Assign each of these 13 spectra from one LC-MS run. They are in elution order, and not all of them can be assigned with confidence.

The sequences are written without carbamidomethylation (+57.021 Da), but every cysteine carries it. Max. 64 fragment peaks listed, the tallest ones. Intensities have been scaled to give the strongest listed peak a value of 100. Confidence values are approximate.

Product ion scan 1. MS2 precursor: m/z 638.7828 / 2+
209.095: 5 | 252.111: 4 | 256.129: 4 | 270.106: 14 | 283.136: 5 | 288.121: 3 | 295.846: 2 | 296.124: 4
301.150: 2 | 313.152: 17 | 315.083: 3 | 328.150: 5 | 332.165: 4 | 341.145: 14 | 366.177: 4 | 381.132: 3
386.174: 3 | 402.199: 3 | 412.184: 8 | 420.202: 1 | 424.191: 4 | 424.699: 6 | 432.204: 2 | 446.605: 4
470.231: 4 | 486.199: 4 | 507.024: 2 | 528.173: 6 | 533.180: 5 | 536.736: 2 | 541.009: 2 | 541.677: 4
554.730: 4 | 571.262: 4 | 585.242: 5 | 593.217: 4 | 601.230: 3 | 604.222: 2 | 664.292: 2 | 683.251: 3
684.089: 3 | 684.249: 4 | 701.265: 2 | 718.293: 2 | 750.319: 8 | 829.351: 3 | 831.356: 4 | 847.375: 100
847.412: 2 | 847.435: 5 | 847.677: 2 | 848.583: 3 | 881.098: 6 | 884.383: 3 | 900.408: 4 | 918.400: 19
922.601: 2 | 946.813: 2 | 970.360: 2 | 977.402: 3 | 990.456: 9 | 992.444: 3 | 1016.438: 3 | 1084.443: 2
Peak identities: [(847.375, "y8"), (918.400, "y9"), (341.145, "b4-H2O"), (270.106, "b3-H2O"), (412.184, "b5-H2O"), (750.319, "y7"), (256.129, "int(APS)"), (424.191, "y8++"), (900.408, "y9-H2O"), (829.351, "y8-H2O"), (402.199, "y4-H2O"), (288.121, "b3"), (301.150, "int(GTAA)"), (536.736, "y11-H2O++"), (420.202, "y4")]
Peptide matches: {"EGTAAPSENGDTK": "90%"}
Bonds covered: 5 of 12
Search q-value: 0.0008
Order not shown by the fragments: E1-T3, S7-N9, G10-K13

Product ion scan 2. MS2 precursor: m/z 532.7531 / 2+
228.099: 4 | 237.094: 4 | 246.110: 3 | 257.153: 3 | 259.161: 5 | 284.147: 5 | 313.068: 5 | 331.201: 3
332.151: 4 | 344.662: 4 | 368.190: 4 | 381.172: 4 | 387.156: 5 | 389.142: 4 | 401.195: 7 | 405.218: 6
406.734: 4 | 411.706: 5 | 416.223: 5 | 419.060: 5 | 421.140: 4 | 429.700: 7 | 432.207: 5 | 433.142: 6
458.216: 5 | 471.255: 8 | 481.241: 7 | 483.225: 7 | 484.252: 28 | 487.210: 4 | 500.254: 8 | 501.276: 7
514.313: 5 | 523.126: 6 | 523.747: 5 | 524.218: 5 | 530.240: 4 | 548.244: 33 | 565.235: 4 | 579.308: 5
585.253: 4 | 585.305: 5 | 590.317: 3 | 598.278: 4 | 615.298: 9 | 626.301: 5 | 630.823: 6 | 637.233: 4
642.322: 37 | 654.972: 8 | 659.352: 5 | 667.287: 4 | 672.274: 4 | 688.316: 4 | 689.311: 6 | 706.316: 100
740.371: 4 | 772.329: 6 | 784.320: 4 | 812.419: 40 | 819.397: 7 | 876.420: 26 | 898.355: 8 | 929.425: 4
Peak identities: [(706.316, "y6"), (812.419, "y8-CH4SO"), (548.244, "y4"), (484.252, "y4-CH4SO"), (876.420, "y8"), (401.195, "y7-H2O++"), (819.397, "y7"), (523.747, "precursor-H2O++"), (228.099, "b3-H2O"), (530.240, "y4-H2O"), (246.110, "b3")]
Peptide matches: {"TSGLGTPEM(ox)R": "90%"}
Bonds covered: 4 of 9
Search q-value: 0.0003
Order not shown by the fragments: T1-S2, G5-T6, P7-R10

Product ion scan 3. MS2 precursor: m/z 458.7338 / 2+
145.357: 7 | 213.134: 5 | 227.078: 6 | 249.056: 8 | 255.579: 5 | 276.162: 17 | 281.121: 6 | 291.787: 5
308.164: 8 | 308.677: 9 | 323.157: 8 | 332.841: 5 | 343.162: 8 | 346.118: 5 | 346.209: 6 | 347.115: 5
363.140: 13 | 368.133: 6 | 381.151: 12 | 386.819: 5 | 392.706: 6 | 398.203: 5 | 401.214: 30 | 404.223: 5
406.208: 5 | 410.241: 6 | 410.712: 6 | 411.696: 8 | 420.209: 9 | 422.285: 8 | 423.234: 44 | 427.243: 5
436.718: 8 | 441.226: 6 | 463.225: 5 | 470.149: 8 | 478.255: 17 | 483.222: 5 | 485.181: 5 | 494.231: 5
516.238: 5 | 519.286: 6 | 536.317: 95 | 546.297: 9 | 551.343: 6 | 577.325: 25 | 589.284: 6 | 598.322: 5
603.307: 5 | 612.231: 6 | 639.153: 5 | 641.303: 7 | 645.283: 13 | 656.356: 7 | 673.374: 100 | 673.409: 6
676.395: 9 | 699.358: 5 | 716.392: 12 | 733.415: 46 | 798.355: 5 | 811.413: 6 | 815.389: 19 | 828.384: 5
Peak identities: [(673.374, "y5"), (536.317, "y4"), (423.234, "y3"), (276.162, "y2"), (363.140, "b3-H2O"), (381.151, "b3"), (641.303, "b5"), (519.286, "y4-NH3"), (392.706, "y6-NH3++"), (494.231, "b4"), (406.208, "y3-NH3")]
Peptide matches: {"DQHLFTR": "99%"}
Bonds covered: 4 of 6
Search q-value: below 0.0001
Order not shown by the fragments: D1-Q2, T6-R7

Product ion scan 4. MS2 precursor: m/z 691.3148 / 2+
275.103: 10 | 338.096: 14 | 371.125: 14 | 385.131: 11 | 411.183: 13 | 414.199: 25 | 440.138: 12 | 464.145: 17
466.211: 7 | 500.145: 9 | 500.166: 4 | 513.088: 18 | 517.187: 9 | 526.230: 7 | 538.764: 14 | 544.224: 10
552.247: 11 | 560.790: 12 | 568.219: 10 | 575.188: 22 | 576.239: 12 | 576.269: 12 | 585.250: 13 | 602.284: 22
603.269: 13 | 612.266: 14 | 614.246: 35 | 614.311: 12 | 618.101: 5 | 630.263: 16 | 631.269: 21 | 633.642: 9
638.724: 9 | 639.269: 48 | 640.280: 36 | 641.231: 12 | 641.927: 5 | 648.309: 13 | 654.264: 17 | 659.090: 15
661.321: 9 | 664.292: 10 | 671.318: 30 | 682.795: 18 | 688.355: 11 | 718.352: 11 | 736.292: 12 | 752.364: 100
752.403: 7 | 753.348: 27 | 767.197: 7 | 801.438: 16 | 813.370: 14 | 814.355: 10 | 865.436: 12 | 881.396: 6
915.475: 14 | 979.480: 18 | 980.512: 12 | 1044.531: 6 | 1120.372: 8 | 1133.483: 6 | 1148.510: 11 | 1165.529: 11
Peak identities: [(752.364, "y7"), (639.269, "y6"), (682.795, "precursor-NH3++"), (979.480, "y9"), (630.263, "b6"), (801.438, "y8-CH4SO"), (915.475, "y9-CH4SO"), (612.266, "b6-H2O"), (813.370, "b8-NH3"), (865.436, "y8"), (1148.510, "y11-NH3"), (1165.529, "y11"), (688.355, "y7-CH4SO"), (385.131, "b4-H2O"), (552.247, "y5"), (517.187, "b5"), (500.166, "b5-NH3")]
Peptide matches: {"SEGENIISSNM(ox)GK": "99%"}
Bonds covered: 6 of 12
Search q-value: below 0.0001
Order not shown by the fragments: S1-E2, G3-E4, S9-K13

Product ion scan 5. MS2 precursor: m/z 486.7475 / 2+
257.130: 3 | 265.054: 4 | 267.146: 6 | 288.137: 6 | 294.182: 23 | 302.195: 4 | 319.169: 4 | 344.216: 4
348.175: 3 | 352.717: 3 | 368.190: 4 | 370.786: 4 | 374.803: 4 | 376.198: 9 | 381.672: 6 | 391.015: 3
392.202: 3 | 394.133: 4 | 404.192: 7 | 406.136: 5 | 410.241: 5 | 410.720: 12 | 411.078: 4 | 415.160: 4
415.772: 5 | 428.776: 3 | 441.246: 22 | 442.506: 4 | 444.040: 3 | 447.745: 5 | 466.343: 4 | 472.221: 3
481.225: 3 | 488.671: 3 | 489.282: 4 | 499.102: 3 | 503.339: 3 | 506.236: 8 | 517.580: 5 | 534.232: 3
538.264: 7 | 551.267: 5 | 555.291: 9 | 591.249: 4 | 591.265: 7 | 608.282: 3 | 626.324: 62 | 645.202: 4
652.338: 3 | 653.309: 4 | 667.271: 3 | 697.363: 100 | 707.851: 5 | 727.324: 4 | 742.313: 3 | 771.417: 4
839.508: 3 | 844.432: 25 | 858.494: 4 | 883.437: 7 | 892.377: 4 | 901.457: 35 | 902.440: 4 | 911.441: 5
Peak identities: [(697.363, "y6"), (626.324, "y5"), (901.457, "y8"), (844.432, "y7"), (294.182, "y2"), (441.246, "y3"), (555.291, "y4"), (404.192, "int(FAAN)"), (538.264, "y4-NH3")]
Peptide matches: {"AGFAANFFK": "99%"}
Bonds covered: 7 of 8
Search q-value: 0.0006
Order not shown by the fragments: F8-K9

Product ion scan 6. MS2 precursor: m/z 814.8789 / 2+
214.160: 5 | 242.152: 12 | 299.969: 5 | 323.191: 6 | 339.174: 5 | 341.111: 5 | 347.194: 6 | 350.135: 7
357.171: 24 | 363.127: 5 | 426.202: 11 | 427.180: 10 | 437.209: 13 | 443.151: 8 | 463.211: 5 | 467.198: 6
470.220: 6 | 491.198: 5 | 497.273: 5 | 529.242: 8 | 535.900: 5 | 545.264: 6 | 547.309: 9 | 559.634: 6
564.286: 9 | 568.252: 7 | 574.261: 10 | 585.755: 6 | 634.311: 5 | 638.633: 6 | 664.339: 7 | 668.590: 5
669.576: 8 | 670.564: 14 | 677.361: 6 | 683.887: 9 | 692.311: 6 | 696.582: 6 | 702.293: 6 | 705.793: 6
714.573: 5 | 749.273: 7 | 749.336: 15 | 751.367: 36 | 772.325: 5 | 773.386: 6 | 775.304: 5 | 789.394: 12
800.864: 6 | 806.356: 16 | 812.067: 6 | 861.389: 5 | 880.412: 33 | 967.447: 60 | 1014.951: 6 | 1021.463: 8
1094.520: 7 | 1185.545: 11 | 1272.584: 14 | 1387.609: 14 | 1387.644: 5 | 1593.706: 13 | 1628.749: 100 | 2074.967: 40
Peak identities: [(1628.749, "precursor"), (967.447, "y8"), (751.367, "y6"), (880.412, "y7"), (357.171, "b3"), (806.356, "precursor-NH3++"), (749.336, "b7"), (1387.609, "y12"), (1272.584, "y11"), (437.209, "y3"), (242.152, "b2"), (1185.545, "y10"), (426.202, "b4-H2O"), (427.180, "b4-NH3"), (574.261, "b5-NH3"), (1021.463, "y9-NH3"), (350.135, "int(DSF)"), (664.339, "y5")]
Peptide matches: {"LQDSFASESNLDFR": "99%"}
Bonds covered: 8 of 13
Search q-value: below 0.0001
Order not shown by the fragments: L1-Q2, F5-A6, N10-L11, D12-R14

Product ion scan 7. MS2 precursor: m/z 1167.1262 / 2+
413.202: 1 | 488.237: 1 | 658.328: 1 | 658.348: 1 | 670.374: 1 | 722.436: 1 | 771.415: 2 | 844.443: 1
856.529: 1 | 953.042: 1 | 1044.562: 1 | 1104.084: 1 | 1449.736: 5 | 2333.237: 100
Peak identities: [(1449.736, "y14"), (771.415, "b8"), (413.202, "b4-H2O"), (670.374, "y5"), (488.237, "b5"), (658.348, "b7"), (1044.562, "y21-NH3++")]
Peptide matches: {"DLTTGLGILPPGGEAVATETHRK": "60%", "anything else": "40%"}

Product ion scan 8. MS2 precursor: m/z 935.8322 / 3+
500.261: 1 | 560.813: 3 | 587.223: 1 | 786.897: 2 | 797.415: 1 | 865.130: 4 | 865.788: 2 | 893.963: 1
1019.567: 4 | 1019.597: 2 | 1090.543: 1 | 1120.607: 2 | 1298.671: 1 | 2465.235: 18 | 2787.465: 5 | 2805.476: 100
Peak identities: [(2805.476, "precursor"), (2465.235, "y22"), (1019.567, "y8"), (560.813, "y9++"), (786.897, "b15++"), (893.963, "b17++")]
Peptide matches: {"VLKPSDSAEAVEAFQLTPQQQHLIR": "60%", "anything else": "40%"}

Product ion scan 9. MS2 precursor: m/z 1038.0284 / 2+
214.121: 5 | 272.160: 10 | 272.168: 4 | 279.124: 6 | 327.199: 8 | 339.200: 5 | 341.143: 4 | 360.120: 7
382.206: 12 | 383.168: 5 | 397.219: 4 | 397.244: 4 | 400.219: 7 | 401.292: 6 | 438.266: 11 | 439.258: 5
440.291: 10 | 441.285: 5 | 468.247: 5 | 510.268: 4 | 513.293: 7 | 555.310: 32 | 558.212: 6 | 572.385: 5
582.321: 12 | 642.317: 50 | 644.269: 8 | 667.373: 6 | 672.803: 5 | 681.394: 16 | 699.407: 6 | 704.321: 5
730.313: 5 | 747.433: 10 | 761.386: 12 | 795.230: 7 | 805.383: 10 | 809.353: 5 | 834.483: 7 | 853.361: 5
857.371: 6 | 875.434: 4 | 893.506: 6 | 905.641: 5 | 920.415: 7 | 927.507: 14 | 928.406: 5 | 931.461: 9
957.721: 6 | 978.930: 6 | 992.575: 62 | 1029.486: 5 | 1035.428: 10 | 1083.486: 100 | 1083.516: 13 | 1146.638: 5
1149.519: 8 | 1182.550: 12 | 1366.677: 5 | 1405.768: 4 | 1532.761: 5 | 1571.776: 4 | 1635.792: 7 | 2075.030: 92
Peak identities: [(2075.030, "precursor"), (642.317, "y6"), (681.394, "b7-H2O"), (927.507, "b9"), (582.321, "b6-H2O"), (382.206, "b4-H2O"), (272.160, "b3"), (805.383, "y7"), (1035.428, "y9"), (400.219, "b4"), (920.415, "y8"), (513.293, "b5"), (699.407, "b7"), (1029.486, "precursor-NH3++"), (272.168, "y2")]
Peptide matches: {"AVTQISVDLLDDYPASDPR": "90%"}
Bonds covered: 10 of 18
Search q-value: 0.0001
Order not shown by the fragments: A1-T3, S6-V7, D8-L9, P14-D17, P18-R19

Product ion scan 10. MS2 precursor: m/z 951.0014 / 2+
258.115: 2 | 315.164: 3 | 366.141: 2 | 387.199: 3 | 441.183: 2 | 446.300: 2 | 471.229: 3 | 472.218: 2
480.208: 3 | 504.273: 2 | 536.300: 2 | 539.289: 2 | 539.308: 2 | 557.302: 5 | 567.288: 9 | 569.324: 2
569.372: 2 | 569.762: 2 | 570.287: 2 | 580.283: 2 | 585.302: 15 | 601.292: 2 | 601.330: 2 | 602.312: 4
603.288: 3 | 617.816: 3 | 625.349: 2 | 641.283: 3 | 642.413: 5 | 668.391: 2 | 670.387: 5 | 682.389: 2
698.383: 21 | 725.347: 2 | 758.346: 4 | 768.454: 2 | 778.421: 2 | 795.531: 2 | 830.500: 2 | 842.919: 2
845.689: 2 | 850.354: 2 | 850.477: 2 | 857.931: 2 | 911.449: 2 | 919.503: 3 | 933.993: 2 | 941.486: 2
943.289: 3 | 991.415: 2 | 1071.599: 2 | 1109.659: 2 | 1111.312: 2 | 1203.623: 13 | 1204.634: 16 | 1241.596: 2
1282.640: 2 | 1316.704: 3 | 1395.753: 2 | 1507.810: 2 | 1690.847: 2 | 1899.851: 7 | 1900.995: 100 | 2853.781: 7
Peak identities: [(1900.995, "precursor"), (698.383, "b6"), (1204.634, "y11 13C"), (585.302, "b5"), (1203.623, "y11"), (567.288, "b5-H2O"), (557.302, "a5"), (670.387, "a6"), (642.413, "y6"), (602.312, "y11++"), (1316.704, "y12"), (387.199, "int(SWL)"), (446.300, "y4"), (830.500, "y8"), (1690.847, "y15"), (1241.596, "b11-H2O"), (472.218, "int(PTSW)")]
Peptide matches: {"LPTSWLPEM(ox)TSPVISVK": "90%"}
Bonds covered: 6 of 16
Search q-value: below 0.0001
Order not shown by the fragments: L1-P2, T3-W5, P7-M9, T10-S11, P12-V13, I14-K17

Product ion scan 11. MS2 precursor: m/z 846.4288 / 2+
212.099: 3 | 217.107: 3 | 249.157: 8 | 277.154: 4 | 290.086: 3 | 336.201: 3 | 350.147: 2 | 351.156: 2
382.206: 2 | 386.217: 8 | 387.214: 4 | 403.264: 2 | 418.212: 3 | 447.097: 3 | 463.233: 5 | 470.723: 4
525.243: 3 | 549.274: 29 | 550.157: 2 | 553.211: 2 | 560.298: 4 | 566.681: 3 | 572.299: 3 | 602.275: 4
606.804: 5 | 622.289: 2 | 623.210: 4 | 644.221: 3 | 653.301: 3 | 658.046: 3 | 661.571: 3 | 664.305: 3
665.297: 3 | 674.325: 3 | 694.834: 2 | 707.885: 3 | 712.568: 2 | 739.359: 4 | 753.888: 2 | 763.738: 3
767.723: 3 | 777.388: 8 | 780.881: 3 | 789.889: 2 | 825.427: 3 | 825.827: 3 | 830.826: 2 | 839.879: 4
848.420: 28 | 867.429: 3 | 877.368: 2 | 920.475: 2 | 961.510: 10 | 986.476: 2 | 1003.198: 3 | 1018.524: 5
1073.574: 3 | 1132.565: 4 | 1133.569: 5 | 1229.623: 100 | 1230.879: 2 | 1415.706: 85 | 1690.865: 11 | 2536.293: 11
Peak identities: [(1229.623, "y11"), (1415.706, "y12"), (549.274, "y4"), (848.420, "y7"), (961.510, "y8"), (386.217, "y3"), (249.157, "a2"), (777.388, "y6"), (606.804, "y11-NH3++"), (463.233, "b3"), (1133.569, "y10 13C"), (1018.524, "y9"), (277.154, "b2"), (1132.565, "y10"), (674.325, "b5"), (664.305, "y5"), (780.881, "y13-H2O++"), (382.206, "int(PNGL)"), (350.147, "int(YW)"), (789.889, "y13++")]
Peptide matches: {"IYWPNGLALDYPNR": "99%"}
Bonds covered: 11 of 13
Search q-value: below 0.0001
Order not shown by the fragments: P12-R14

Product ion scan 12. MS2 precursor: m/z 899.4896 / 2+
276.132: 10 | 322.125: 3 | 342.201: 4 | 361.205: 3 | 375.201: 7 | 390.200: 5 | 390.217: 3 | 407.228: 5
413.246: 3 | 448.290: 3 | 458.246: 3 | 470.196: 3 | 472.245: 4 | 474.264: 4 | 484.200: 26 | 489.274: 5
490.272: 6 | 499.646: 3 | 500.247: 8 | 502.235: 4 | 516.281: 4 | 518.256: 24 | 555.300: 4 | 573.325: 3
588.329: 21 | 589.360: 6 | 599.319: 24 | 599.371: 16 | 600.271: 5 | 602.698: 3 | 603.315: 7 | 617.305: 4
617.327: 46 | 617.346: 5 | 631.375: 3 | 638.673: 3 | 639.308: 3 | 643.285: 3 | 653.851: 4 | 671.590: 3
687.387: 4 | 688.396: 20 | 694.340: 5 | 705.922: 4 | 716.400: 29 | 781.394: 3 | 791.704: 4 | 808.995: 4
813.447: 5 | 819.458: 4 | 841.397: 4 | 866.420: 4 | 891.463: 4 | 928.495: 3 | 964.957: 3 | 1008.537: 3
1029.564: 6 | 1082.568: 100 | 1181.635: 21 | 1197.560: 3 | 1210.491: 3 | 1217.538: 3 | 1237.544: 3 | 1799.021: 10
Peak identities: [(1082.568, "y10"), (617.327, "b5"), (716.400, "b6"), (484.200, "int(PGDVD)"), (599.319, "b5-H2O"), (518.256, "b4"), (1181.635, "y11"), (688.396, "a6"), (599.371, "y5"), (276.132, "int(FQ)"), (500.247, "b4-H2O"), (375.201, "int(FQV)"), (390.200, "b3"), (813.447, "b7"), (928.495, "y8")]
Peptide matches: {"ELFQVVPGDVDPLLEK": "90%"}
Bonds covered: 7 of 15
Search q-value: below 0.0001
Order not shown by the fragments: E1-F3, D9-D11, P12-K16

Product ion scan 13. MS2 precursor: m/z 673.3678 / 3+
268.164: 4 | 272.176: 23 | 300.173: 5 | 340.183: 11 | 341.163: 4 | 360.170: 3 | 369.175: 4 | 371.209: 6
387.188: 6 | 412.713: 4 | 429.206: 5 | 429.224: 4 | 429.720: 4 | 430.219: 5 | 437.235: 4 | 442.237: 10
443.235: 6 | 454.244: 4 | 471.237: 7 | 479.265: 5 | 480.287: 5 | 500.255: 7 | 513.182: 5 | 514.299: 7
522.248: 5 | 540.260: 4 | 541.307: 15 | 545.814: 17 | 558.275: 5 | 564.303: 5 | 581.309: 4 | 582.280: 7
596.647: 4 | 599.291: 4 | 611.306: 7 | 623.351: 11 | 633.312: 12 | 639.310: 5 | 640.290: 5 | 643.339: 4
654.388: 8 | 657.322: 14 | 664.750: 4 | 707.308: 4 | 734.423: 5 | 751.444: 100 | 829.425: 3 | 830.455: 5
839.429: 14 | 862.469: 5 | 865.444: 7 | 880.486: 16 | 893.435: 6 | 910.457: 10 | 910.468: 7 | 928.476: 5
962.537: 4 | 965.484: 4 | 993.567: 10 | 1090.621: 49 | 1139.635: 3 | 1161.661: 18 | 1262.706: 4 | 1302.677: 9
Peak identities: [(751.444, "y7"), (1090.621, "y10"), (272.176, "a2"), (1161.661, "y11"), (545.814, "y10++"), (880.486, "y8"), (541.307, "y5"), (839.429, "b7-H2O"), (657.322, "b5"), (340.183, "int(PLE)"), (442.237, "y4"), (993.567, "y9"), (654.388, "y6"), (910.468, "b8-H2O"), (387.188, "int(DVTA)"), (734.423, "y7-NH3"), (862.469, "y8-H2O"), (300.173, "b2"), (639.310, "b5-H2O"), (928.476, "b8"), (1262.706, "y12"), (437.235, "int(PLEP)")]
Peptide matches: {"WIEIDVTAPLEPLVASHK": "99%"}
Bonds covered: 11 of 17
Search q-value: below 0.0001
Order not shown by the fragments: W1-I2, E3-D5, A15-K18

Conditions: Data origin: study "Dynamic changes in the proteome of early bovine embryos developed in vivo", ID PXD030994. The biological material was derived from Bos taurus. Protease used: trypsin. MS used: timsTOF Pro.